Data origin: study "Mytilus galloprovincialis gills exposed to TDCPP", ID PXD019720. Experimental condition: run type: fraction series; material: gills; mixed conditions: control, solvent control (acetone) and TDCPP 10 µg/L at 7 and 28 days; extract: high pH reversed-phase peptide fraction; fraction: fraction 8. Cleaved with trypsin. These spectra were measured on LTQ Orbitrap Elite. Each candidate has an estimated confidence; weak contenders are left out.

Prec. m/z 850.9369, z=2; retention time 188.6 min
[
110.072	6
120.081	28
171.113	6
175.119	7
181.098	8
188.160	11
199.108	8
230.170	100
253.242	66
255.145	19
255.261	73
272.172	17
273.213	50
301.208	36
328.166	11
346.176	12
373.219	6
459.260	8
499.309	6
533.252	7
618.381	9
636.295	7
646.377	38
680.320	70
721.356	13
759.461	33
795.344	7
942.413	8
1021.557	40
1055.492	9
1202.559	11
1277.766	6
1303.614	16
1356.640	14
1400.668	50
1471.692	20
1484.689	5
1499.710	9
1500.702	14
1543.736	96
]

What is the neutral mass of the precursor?
1699.859 Da; that is (m/z − 1.00728) times 2.

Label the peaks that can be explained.
120.08 immonium F, 171.11 PT-CO internal, 175.12 y1, 181.10 PT-H2O internal, 199.11 PT internal, 230.17 cleaved tag, 255.15 y2-NH3, 272.17 y2, 273.21 a1, 301.21 b1, 328.17 PTF-H2O internal, 346.18 PTF internal, 373.22 y3, 459.26 PTFL internal, 499.31 b3, 533.25 y4, 618.38 a4, 646.38 b4, 680.32 y5, 721.36 PTFLFD internal, 759.46 b5, 795.34 y6, 942.41 y7, 1021.56 b7, 1055.49 y8, 1202.56 y9, 1303.61 y10, 1400.67 y11

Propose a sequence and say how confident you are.
- (+229.16)-APTFLFDFC(+57.02)TPR (0.99)

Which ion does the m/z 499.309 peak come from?
Ion: b3. m/z: 499.309. Corresponds to the first 3 residues (APT), charge 1+.